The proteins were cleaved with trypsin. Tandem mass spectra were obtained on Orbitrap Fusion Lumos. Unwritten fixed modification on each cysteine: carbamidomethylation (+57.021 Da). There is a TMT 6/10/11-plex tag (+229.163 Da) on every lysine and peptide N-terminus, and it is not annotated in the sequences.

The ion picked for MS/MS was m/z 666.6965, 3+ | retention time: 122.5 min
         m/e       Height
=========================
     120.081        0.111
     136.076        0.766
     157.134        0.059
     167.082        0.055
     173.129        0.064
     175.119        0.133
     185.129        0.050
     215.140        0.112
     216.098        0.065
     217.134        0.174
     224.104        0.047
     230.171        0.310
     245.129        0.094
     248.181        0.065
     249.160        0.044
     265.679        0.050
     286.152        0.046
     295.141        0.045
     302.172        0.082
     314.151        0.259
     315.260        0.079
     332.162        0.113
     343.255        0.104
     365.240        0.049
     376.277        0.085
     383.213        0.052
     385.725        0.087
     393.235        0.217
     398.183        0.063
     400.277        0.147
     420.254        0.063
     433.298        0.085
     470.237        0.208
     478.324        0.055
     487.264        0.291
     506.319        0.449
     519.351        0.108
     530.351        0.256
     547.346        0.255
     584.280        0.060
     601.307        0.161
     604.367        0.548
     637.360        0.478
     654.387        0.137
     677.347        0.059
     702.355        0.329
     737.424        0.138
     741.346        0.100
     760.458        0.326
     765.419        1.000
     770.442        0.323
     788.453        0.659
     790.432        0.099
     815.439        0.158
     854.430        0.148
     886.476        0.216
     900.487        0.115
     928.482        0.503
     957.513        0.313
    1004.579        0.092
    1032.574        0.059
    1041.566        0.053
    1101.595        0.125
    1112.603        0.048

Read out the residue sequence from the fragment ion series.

Precursor m/z = 666.6965, charge = 3+, neutral mass = 1997.068 Da.

y ladder from the C-terminus, baseline water + proton = 19.018:
y1 175.119: +156.101 = R
y? 487.264: +312.145 = residues not identified by this step
y? 601.307: +114.043 = N
y? 702.355: +101.048 = T
y? 815.439: +113.084 = L/I
y? 886.476: +71.037 = A
y? 957.513: +71.037 = A
MH+ - last y ion: 1040.56 = residues not identified by this step

b series, N-terminal residue first, counted from a proton (1.007):
b1 393.235: +392.228 = Y with the terminal +229.16
b2 506.319: +113.084 = L/I
b3 637.360: +131.041 = M
b4 765.419: +128.059 = Q
b5 928.482: +163.063 = Y
b6 1041.566: +113.084 = L/I
b7 1112.603: +71.037 = A

Combined: YLMQYLAALTN[312.145]R. These steps give only the mass of each gap. Any L could be I.

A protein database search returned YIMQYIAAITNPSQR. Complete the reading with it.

Gap 312.145 -> PSQ (312.143)
The whole peptide comes to 1997.061 Da, against 1997.068 measured.

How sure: 0.99
Fragment assignments: 175.119 y1, 487.264 y4, 601.307 y5, 702.355 y6, 815.439 y7, 886.476 y8, 957.513 y9, 393.235 b1, 506.319 b2, 637.360 b3, 765.419 b4, 928.482 b5, 1041.566 b6, 1112.603 b7, 286.152 y2-NH3, 470.237 y4-NH3, 584.280 y5-NH3, 365.240 a1, 478.324 a2, 737.424 a4, 900.487 a5, 157.134 int(IA-CO), 185.129 int(IA), 215.140 int(IT), 216.098 int(TN), 136.076 Imm-Y, 230.171 whole tag